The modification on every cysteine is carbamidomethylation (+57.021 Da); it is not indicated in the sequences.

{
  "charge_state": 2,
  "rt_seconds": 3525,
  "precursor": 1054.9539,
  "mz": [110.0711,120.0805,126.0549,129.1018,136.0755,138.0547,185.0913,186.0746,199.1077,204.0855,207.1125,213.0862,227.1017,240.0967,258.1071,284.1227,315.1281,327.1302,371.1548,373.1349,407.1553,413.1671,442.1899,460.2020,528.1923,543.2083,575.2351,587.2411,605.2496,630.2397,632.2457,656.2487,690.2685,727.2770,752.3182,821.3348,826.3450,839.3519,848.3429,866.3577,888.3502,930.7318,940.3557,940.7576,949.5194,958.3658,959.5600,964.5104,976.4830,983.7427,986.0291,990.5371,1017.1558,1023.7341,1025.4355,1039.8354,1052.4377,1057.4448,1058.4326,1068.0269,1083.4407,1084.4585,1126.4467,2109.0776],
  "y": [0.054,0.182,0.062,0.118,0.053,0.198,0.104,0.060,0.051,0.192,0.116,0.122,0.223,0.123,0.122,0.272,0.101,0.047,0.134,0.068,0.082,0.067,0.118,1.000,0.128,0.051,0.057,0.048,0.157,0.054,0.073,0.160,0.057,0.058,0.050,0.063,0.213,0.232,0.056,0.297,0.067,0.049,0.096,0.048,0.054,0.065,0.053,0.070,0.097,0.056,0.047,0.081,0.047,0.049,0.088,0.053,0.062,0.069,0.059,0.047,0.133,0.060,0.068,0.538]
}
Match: EQAGEEDQAVSVSFGDPEGSA [0.90]
Mods: none
Elemental formula: C86H129N23O39
Explained intensity: 41%
Source protein: Uncharacterized protein (Q8C1P0)
Species: Mus musculus
Neutral mass: 2107.893 Da
Ion assignments:
ion	m/z
y5	460.2020
y6	575.2351
y7	632.2457
y9	866.3577
y11	1052.4377
b2	258.1071
b9	958.3658
b10	1057.4448
y5-H2O	442.1899
y9-H2O	848.3429
b2-H2O	240.0967
b9-H2O	940.3557
b11-H2O	1126.4467
internal PEG	284.1227
internal DQA	315.1281
internal PEGS	371.1548
internal EDQ	373.1349
internal SFGD	407.1553
imm(F)	120.0805

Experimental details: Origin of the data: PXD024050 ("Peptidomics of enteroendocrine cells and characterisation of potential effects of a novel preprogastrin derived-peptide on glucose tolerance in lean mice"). The sample originates from Mus musculus. The samples were not digested with a protease. Spectra were acquired on Q Exactive.